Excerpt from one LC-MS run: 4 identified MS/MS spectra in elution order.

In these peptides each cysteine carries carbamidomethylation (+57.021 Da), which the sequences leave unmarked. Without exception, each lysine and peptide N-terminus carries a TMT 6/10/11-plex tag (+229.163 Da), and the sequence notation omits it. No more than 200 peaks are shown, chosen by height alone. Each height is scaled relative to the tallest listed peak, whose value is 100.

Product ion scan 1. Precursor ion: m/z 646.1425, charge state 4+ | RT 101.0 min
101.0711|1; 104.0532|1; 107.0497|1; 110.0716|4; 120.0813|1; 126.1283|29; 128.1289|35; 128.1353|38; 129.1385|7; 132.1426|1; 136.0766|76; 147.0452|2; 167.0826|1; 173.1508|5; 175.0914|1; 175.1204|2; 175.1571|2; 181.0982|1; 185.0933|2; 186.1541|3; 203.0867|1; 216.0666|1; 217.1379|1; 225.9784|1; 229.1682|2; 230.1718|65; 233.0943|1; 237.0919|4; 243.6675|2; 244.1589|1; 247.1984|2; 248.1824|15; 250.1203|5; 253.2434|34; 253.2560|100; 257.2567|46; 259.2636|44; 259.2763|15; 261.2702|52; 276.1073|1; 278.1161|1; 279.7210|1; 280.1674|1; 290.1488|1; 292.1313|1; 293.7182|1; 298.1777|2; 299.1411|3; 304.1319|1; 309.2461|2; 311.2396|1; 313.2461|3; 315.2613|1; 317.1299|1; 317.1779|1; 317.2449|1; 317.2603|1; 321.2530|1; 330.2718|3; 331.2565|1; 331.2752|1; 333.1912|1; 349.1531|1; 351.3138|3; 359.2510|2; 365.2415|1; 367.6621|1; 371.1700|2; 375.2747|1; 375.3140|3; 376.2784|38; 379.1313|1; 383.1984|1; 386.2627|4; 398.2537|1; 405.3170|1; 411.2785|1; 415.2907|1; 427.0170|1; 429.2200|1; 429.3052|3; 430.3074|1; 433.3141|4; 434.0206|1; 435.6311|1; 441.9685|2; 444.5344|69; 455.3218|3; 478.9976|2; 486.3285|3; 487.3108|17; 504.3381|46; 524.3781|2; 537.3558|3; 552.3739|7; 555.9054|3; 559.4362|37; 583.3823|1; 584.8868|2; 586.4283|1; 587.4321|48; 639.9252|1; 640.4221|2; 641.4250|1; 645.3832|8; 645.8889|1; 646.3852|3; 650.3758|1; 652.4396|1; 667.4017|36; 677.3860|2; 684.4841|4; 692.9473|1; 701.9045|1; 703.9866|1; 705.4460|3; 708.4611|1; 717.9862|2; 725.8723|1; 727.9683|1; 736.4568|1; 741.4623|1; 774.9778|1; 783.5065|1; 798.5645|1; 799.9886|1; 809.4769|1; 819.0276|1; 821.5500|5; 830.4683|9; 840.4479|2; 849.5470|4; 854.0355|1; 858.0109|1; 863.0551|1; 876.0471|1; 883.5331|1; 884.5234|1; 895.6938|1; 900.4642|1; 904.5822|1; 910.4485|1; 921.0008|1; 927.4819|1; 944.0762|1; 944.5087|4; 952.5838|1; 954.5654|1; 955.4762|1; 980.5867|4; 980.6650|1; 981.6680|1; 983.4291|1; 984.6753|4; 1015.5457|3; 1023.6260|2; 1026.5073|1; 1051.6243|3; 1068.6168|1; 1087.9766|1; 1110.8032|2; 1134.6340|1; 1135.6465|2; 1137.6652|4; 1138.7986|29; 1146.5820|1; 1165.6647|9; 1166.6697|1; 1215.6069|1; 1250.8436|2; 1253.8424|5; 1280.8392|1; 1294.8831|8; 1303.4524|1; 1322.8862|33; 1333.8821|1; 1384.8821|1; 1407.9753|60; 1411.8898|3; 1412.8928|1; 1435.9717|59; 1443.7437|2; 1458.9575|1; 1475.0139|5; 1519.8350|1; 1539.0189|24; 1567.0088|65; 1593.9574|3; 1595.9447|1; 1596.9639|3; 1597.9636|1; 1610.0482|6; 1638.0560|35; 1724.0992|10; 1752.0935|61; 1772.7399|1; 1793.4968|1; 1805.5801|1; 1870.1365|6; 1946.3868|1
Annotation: 376.2784 y1 +K | 504.3381 y2 +Q | 667.4017 y3 +Y | 830.4683 y4 +Y | 944.5087 y5 +N | 1015.5457 y6 +A | 1146.5820 y7 +M | 587.4321 b1 +K | 684.4841 b2 +P | 1138.7986 b4 +PK | 1322.8862 b6 +PS | 1435.9717 b7 +L | 1567.0088 b8 +M | 1638.0560 b9 +A | 1752.0935 b10 +N | 359.2510 y1-17 | 486.3285 y2-18 | 487.3108 y2-17 | 244.1589 y2-17^2 | 650.3758 y3-17 | 927.4819 y5-17 | 559.4362 a1 | 1110.8032 a4 | 1294.8831 a6 | 1407.9753 a7 | 1539.0189 a8 | 1610.0482 a9 | 1724.0992 a10 | 167.0826 PS-18 internal | 175.0914 MA-28 internal | 185.0933 PS internal | 203.0867 MA internal | 250.1203 NY-28 internal | 278.1161 NY internal | 280.1674 PSL-18 internal | 292.1313 YQ internal | 298.1777 PSL internal | 317.1299 MAN internal | 349.1531 ANY internal | 429.2200 PSLM internal | 455.3218 PK internal | 552.3739 PPK internal | 736.4568 PPKPS internal | 849.5470 PPKPSL internal | 883.5331 PKPSLM internal | 101.0711 imm(Q) | 104.0532 imm(M) | 136.0766 imm(Y) | 230.1718 cleaved tag | 126.1283 reporter ion | 128.1289 reporter ion | 128.1353 reporter ion | 129.1385 reporter ion
Suggested sequence: KPPKPSLMANYYQK
Match confidence: very high, 99%
Mass error: +5.2 ppm | Share of listed intensity explained: 60% | Backbone bonds with an ion: 11 of 13 | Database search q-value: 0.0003 | Stretches of unproven order: P3-K4, P5-S6

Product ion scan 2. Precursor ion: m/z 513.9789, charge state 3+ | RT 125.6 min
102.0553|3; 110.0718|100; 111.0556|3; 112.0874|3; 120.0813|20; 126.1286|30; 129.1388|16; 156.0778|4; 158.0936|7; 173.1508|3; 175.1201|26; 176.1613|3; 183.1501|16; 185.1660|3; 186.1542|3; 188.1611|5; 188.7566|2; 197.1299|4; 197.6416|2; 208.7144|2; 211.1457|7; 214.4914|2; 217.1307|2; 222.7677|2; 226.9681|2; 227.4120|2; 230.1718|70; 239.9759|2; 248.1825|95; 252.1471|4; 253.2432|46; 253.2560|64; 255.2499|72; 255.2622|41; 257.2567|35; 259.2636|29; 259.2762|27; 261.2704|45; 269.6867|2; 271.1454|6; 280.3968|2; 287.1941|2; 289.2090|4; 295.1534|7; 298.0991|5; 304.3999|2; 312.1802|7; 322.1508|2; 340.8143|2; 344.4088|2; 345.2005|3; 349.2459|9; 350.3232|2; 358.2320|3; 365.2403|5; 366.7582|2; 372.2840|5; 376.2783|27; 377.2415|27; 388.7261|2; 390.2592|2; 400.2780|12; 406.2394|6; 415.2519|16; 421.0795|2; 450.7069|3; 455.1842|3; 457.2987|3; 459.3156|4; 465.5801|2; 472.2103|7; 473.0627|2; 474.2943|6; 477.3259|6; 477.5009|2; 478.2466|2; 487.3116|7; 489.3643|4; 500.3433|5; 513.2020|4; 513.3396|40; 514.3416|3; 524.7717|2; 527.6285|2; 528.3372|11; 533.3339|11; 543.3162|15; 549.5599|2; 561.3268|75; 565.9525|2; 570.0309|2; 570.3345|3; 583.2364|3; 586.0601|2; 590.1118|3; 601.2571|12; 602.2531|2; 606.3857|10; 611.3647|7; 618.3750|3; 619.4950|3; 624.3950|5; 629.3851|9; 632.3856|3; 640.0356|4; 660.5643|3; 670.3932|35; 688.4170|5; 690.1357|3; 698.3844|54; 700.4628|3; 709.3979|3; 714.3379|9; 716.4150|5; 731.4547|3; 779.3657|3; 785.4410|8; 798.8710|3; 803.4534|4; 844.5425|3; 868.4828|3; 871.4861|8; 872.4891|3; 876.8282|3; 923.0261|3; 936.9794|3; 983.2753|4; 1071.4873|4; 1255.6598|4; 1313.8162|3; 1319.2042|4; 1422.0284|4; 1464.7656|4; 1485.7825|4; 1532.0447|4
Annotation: 376.2783 y1 +K | 477.3259 y2 +T | 624.3950 y3 +F | 358.2320 b1 +Q | 415.2519 b2 +G | 528.3372 b3 +L | 629.3851 b4 +T | 716.4150 b5 +S | 803.4534 b6 +S | 459.3156 y2-18 | 606.3857 y3-18 | 785.4410 b6-18 | 500.3433 a3 | 120.0813 imm(F) | 230.1718 cleaved tag | 126.1286 reporter ion | 129.1388 reporter ion
Suggested sequence: QGLTSSLFTK
Match confidence: high, 90%
Mass error: +4.9 ppm | Share of listed intensity explained: 17% | Backbone bonds with an ion: 9 of 9 | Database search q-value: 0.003 | Stretches of unproven order: none

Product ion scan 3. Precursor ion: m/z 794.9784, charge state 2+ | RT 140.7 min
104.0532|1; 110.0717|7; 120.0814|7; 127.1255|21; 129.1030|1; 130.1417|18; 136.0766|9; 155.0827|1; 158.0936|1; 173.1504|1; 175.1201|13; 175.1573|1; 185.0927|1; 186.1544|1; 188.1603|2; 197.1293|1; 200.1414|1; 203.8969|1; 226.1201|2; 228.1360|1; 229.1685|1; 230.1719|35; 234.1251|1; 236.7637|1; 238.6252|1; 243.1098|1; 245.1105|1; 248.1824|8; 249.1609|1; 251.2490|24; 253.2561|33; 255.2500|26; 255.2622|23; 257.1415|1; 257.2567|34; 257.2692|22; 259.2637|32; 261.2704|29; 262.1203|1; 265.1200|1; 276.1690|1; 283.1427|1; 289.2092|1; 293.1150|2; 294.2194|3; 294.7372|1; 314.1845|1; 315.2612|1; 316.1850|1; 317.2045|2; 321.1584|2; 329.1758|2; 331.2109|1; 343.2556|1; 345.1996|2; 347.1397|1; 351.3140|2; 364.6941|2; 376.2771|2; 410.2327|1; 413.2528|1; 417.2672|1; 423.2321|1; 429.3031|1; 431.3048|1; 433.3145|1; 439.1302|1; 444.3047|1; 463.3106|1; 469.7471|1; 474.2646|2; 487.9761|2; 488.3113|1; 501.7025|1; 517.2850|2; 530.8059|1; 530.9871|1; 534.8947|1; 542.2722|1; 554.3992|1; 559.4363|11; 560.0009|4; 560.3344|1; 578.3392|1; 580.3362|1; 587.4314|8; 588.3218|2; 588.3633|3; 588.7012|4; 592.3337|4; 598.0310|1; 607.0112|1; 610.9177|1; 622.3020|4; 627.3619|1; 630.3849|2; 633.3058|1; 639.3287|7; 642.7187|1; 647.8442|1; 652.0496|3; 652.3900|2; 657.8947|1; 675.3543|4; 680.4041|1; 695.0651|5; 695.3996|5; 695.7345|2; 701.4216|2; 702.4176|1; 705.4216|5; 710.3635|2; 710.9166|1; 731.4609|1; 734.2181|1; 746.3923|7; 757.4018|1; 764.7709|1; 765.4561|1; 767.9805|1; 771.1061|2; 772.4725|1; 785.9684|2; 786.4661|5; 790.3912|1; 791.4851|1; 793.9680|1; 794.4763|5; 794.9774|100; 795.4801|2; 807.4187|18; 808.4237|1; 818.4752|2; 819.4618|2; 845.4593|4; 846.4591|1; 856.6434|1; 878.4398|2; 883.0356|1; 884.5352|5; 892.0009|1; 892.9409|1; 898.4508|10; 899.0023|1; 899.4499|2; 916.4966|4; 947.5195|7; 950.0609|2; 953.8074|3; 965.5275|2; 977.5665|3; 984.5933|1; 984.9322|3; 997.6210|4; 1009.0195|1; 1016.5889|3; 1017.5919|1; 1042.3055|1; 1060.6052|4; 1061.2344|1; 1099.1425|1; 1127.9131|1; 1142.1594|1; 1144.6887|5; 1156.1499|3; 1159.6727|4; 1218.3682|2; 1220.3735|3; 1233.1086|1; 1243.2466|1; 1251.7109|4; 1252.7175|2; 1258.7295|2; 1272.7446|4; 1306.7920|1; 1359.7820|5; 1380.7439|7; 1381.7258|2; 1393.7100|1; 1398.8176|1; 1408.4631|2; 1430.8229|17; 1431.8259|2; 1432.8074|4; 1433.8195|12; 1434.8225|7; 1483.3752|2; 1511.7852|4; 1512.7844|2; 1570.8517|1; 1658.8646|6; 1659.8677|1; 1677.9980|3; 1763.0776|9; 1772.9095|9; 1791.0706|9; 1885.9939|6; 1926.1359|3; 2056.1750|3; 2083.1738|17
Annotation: 175.1201 y1 +R | 331.2109 y3 +GV | 884.5352 y8 | 997.6210 y9 +L | 1144.6887 y10 +F | 1272.7446 y11 +Q | 317.2045 b1 +S | 592.3337 b3 +QF | 705.4216 b4 +L | 819.4618 b5 +N | 947.5195 b6 +Q | 1060.6052 b7 +I | 1159.6727 b8 +V | 158.0936 y1-17 | 314.1845 y3-17 | 413.2528 y4-17 | 289.2092 a1 | 417.2672 a2 | 785.9684 p-18^2 | 786.4661 p-17^2 | 794.9774 p^2 | 120.0814 imm(F) | 230.1719 cleaved tag | 127.1255 reporter ion | 130.1417 reporter ion | 795.4801 p^2 iso1
Suggested sequence: SQFLNQIVVGVR
Match confidence: high, 90%
Mass error: +7.7 ppm | Share of listed intensity explained: 28% | Backbone bonds with an ion: 10 of 11 | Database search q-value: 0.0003 | Stretches of unproven order: G10-V11
Likely co-fragmented peptide: KPFSAKDESLYEINFMESKPAPGFYR/5 at m/z 794.44, with 542.2722 y4 | 639.3287 y5 | 710.3635 y6 | 807.4187 y7 | 1251.7109 y9 | 1658.8646 y12 | 1677.9980 b9 | 1772.9095 y13 | 1791.0706 b10 | 1885.9939 y14 | 2083.1738 b12

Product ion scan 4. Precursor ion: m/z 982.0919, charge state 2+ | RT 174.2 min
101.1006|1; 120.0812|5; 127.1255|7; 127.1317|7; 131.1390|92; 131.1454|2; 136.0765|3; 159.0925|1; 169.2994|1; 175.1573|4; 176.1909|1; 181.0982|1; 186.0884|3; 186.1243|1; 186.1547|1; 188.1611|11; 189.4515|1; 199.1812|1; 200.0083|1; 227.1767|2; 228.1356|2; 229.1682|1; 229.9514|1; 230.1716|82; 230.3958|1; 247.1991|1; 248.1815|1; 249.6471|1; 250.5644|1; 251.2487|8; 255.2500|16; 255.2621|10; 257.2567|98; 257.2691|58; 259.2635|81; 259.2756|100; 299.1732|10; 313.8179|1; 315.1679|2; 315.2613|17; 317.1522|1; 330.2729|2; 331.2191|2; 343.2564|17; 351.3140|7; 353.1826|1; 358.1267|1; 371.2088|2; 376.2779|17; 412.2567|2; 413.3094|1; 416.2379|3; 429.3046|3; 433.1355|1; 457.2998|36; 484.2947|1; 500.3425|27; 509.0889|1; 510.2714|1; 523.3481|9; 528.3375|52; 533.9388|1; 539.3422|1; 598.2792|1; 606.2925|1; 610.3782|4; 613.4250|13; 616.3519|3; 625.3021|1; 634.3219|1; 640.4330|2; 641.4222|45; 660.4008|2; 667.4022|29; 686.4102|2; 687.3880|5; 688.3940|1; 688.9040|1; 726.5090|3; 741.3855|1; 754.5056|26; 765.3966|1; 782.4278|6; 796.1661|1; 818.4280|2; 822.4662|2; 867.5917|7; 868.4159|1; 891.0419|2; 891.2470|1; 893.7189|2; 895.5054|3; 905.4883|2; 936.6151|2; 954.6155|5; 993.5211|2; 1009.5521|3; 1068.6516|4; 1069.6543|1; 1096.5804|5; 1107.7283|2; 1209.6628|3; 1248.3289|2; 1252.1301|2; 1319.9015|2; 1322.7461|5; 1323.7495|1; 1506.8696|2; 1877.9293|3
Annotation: 376.2779 y1 +K | 523.3481 y2 +F | 610.3782 y3 +S | 667.4022 y4 +G | 782.4278 y5 +D | 895.5054 y6 +I | 1009.5521 y7 +N | 1096.5804 y8 +S | 1209.6628 y9 +L | 1322.7461 y10 +I | 1506.8696 y12 +AI | 343.2564 b1 +L | 457.2998 b2 +N | 528.3375 b3 +A | 641.4222 b4 +I | 754.5056 b5 +I | 867.5917 b6 +L | 954.6155 b7 +S | 1068.6516 b8 +N | 765.3966 y5-17 | 936.6151 b7-18 | 315.2613 a1 | 429.3046 a2 | 500.3425 a3 | 613.4250 a4 | 726.5090 a5 | 299.1732 NAI internal | 315.1679 LSN internal | 412.2567 NAII internal | 120.0812 imm(F) | 230.1716 cleaved tag | 127.1255 reporter ion | 127.1317 reporter ion | 131.1390 reporter ion | 131.1454 reporter ion | 1069.6543 b8 iso1 | 1323.7495 y10 iso1
Suggested sequence: LNAIILSNIDGSFK
Match confidence: very high, 99%
Mass error: +7.0 ppm | Share of listed intensity explained: 53% | Backbone bonds with an ion: 13 of 13 | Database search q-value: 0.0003 | Stretches of unproven order: none

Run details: In terms of species, the sample is from Mytilus galloprovincialis. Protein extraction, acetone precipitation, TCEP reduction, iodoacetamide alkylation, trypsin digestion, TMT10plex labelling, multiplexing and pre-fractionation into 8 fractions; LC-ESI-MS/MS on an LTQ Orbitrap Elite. Enzyme used for proteolysis: trypsin. Note that the instrument was LTQ Orbitrap Elite.